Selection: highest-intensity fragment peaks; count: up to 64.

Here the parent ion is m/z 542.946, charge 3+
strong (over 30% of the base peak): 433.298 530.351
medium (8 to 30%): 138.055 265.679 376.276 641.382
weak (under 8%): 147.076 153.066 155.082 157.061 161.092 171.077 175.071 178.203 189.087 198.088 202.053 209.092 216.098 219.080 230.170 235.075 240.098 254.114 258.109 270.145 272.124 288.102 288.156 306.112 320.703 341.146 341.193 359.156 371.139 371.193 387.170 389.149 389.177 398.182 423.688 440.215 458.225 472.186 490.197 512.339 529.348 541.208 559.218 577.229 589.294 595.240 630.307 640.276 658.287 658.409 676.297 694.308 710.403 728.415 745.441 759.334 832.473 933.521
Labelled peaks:
ion	m/z
y1	376.276
y2	433.298
y3	530.351
y3++	265.679
y4	658.409
y5	745.441
y6	832.473
y7	933.521
b2	219.080
b3	306.112
b6	595.240
b7	694.308
y3-H2O	512.339
y4-NH3	641.382
y5-NH3	728.415
b2-CH4SO	155.082
b3-H2O	288.102
b4-H2O	389.149
b5-H2O	490.197
b6-H2O	577.229
b7-CH4SO	630.307
b7-H2O	676.297
internal-SS-CO	147.076
internal-SS-H2O	157.061
internal-ST-CO	161.092
internal-ST-H2O	171.077
internal-SS	175.071
internal-ST	189.087
internal-SQ-H2O	198.088
internal-SQ	216.098
internal-M(ox)S	235.075
internal-TSV-H2O	270.145
internal-TSV	288.156
intact tag	230.170
Match: AM(ox)STTSVTSSQPGK(tmt) - 99%
Calculated monoisotopic mass: 1625.8133 Da
Share of listed intensity explained: 75%
Bond coverage: 10 of 13
Protein match: Drebrin-like protein (Dbnl, Q62418)
Protein positions: 275-288
Species: Mus musculus
Measured neutral mass: 1625.816 Da

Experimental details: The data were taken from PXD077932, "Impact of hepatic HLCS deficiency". The sample was taken from Mus musculus. Recorded for this sample: run type: fraction series; material: liver; genotype: Hlcs floxed; time: 24 h fasted; tmt mix: eGFP-injected control and iCre-injected Hlcs liver knockout; fraction: 4. Proteolytic enzyme: trypsin. MS instrument: Orbitrap Fusion Lumos | fragmentation: HCD.